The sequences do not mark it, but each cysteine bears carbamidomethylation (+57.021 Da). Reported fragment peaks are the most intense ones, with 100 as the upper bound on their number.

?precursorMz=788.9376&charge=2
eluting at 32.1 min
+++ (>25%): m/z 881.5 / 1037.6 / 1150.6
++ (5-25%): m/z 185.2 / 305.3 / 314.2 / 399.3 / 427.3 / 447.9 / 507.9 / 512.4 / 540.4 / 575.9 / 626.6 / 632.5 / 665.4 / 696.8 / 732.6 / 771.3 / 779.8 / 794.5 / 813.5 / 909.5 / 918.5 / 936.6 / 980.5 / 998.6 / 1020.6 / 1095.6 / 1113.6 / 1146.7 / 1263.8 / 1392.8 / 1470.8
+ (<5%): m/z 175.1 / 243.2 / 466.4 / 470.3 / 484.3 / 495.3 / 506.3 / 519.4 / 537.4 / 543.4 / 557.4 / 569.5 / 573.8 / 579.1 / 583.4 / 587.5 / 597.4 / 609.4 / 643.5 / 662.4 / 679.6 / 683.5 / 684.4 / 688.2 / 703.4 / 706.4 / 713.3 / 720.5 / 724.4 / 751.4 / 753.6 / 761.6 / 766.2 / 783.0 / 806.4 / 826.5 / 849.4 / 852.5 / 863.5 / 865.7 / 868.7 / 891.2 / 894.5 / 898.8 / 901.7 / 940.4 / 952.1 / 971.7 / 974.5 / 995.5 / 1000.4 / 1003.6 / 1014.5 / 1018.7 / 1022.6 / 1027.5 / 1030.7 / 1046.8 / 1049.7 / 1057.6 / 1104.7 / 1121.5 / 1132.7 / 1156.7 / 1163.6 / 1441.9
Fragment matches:
537.4	y4
665.4	y5 +Q
794.5	y6 +E
881.5	y7 +S
980.5	y8 +V
1037.6	y9 +G
1150.6	y10 +L
1263.8	y11 +L
632.5	y11(2+)
1392.8	y12 +E
696.8	y12(2+)
185.2	b2 +LA
314.2	b3 +E
427.3	b4 +L
540.4	b5 +L
597.4	b6 +G
863.5	y7-H2O
1020.6	y9-NH3
1132.7	y10-H2O
894.5	b9-H2O
1022.6	b10-H2O
399.3	a4
512.4	a5
569.5	a6
Possible peptides:
* LAELLGVSEQSFRK (confidence 0.99)
Mods: none
Precursor mass error: -0.9 ppm
Share of listed intensity explained: 51%
Neutral mass: 1575.861 Da
Stretches of unproven order: L1-A2, S11-K14

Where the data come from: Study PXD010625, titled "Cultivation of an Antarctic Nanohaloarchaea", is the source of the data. The sample: run type: fraction series; organism: Candidatus Nanohaloarchaeum antarcticus with Halorubrum lacusprofundi (enrichment co-culture); material: cells (whole cell protein extract); extract: SDS-PAGE gel slice, in-gel trypsin digest; fraction: gel slice 95-175 kDa. Protease for the digest: trypsin. Analysis was carried out on Orbitrap Fusion Lumos. Fragment m/z values are accurate only to about 0.5.